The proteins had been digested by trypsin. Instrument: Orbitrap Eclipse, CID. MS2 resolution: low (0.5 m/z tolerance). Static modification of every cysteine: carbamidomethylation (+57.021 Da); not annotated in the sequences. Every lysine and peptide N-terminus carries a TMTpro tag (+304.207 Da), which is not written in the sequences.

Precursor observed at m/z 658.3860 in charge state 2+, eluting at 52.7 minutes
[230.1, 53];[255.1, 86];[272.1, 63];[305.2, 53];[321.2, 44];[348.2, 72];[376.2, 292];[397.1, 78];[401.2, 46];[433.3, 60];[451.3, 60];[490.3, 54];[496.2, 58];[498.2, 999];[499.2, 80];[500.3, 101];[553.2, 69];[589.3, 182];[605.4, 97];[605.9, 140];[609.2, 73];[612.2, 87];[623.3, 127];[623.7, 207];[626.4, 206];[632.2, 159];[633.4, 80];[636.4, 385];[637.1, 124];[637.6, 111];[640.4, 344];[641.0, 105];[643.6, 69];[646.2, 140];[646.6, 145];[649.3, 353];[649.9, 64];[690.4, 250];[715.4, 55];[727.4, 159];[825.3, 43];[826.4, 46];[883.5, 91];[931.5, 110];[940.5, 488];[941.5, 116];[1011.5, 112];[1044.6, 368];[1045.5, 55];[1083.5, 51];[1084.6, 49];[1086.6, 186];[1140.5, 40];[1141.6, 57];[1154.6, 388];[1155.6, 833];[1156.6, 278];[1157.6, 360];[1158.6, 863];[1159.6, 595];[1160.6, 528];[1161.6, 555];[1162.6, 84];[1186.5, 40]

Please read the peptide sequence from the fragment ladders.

The precursor sits at m/z 658.3860 with charge 2+, so the neutral mass is 1314.757 Da.

The y series goes from the C-terminus, and its starting value is water plus a proton (19.018):
y2 272.1: +253.1 = a gap (could be P + R, in either order)
y 626.4: +354.3 = a gap, left open
y 727.4: +101.0 = T
y 826.4: +99.0 = V
y 883.5: +57.1 = G
y 940.5: +57.0 = G
Gap from the last y ion to MH+: 375.3 = A with the terminal +304.21

For the b series, read from the N-terminus and start from a proton (1.007):
b1 376.2: +375.2 = A with the terminal +304.21
b2 433.3: +57.1 = G
b3 490.3: +57.0 = G
b4 589.3: +99.0 = V
b5 690.4: +101.1 = T
b 931.5: +241.1 = a gap (could be L/I + Q, in either order)
b 1044.6: +113.1 = L/I
b 1141.6: +97.0 = P
Taking water and the last b ion from MH+ leaves 156.2 = R

So far the sequence reads AGGVT[gap 241.1]LPR, with masses in place of the unread parts. Read L as L or I.

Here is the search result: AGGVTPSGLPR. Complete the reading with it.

241.1 = PSG (calculated 241.106)
The whole peptide comes to 1314.758 Da, against 1314.757 measured.

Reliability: 0.99
Fragment matches: 940.5 (y(10)), 1044.6 (b(9)), 649.3 (precursor-H2O++), 376.2 (b(1)), 690.4 (b(5)), 626.4 (y(6)), 589.3 (b(4)), 727.4 (y(7)), 941.5 (y(10) M+1), 931.5 (b(8)), 883.5 (y(9)), 255.1 (y(2)-NH3), 609.2 (y(6)-NH3), 348.2 (a(1)), 272.1 (y(2)), 433.3 (b(2)), 1141.6 (b(10)), 1045.5 (b(9) M+1), 490.3 (b(3)), 826.4 (y(8))